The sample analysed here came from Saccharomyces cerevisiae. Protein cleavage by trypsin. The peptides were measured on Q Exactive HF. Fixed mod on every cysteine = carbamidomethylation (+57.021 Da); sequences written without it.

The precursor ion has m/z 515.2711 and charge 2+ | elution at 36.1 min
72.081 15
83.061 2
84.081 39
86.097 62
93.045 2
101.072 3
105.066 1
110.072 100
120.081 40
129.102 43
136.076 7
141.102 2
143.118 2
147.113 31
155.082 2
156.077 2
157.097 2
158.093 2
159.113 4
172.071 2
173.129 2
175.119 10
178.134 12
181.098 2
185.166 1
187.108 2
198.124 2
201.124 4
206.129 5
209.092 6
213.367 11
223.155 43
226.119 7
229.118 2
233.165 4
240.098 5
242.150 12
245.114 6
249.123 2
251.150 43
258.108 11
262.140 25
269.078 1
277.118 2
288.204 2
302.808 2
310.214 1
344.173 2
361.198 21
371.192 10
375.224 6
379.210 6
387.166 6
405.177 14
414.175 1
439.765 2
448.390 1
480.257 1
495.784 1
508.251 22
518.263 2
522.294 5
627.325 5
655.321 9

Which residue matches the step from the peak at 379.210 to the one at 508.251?
Observed 129.041, residue mass 129.043, matched to glutamate (E).

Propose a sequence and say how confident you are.
  HLQEFIDK: 0.99

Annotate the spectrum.
84.081: imm K-NH3
86.097: imm L/I
101.072: imm Q
110.072: imm H
120.081: imm F
129.102: y1-H2O
147.113: y1
201.124: int ID-CO
223.155: a2
229.118: int ID
240.098: int QE-H2O
242.150: int LQ
245.114: y2-NH3
249.123: int EF-CO
251.150: b2
258.108: int QE
262.140: y2
277.118: int EF
361.198: b3-H2O
371.192: int LQE
375.224: y3
379.210: b3
387.166: int QEF-H2O
405.177: int QEF
480.257: a4
508.251: b4
518.263: int LQEF
522.294: y4
627.325: a5
655.321: b5